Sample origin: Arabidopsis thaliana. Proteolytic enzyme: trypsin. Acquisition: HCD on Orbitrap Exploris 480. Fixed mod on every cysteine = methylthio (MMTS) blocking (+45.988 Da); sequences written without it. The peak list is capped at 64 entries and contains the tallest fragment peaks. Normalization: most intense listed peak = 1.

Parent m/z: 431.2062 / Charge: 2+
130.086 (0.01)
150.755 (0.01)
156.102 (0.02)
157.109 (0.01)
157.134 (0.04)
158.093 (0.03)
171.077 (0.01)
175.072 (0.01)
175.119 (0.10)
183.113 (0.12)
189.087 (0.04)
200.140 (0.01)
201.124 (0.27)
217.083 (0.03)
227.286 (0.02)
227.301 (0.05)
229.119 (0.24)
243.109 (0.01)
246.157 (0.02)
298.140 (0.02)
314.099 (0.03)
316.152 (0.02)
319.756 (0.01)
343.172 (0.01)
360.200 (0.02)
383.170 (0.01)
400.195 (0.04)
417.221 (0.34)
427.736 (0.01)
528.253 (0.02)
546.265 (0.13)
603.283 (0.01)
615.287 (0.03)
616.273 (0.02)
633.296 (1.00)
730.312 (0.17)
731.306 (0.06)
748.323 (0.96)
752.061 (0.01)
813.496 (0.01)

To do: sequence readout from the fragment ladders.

Taking the precursor at m/z 431.2062 with its charge of 2+, we get a neutral mass of 860.398 Da.

y ions, from the C-terminus, starting at water plus a proton (19.018):
y1 175.119: +156.101 = R
y2 246.157: +71.038 = A
y3 360.200: +114.043 = N
y4 417.221: +57.021 = G
y5 546.265: +129.044 = E
y6 633.296: +87.031 = S
y7 748.323: +115.027 = D
The gap from the last y ion to the whole peptide (MH+) is 113.08, which corresponds to L/I

The b series is read from the N-terminus and starts from a proton (1.007):
b2 229.119: +228.112 = tentatively D + L/I, or E + V, or M + P, order unknown
b3 316.152: +87.033 = S

The matching sequence is IDSEGNAR, which has a calculated mass of 860.399 Da. The ladders do not distinguish L from I.

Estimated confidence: 99%
Labelled peaks:
157.109 → y1-H2O
158.093 → y1-NH3
175.119 → y1
189.087 → internal SE-CO
201.124 → a2
217.083 → internal SE
229.119 → b2
243.109 → internal GNA
246.157 → y2
298.140 → b3-H2O
316.152 → b3
343.172 → y3-NH3
360.200 → y3
400.195 → y4-NH3
417.221 → y4
528.253 → y5-H2O
546.265 → y5
615.287 → y6-H2O
616.273 → y6-NH3
633.296 → y6
730.312 → y7-H2O
748.323 → y7